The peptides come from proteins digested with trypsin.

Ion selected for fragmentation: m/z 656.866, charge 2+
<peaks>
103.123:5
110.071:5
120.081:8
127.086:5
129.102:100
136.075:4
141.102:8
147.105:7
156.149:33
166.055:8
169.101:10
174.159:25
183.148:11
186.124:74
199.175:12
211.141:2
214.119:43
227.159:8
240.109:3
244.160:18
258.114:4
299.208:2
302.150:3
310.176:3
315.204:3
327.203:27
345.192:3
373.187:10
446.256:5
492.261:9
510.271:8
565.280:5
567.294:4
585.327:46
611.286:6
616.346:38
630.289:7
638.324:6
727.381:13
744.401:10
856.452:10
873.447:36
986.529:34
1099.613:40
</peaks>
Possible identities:
- NVLIEQPFGAPK: 99%
Mods: none
Formula: C61H97N15O17
Bonds covered: 6 of 11
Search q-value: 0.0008
Stretches of unproven order: N1-V2, P7-G9, A10-K12
Ions assigned: 120.081 [immonium F], 129.102 [y1-H2O], 186.124 [a2], 214.119 [b2], 299.208 [a3], 302.150 [int. PFG], 310.176 [b3-NH3], 315.204 [y3], 327.203 [b3], 373.187 [int. QPF], 616.346 [y6], 727.381 [y7-NH3], 744.401 [y7], 873.447 [y8], 986.529 [y9], 1099.613 [y10]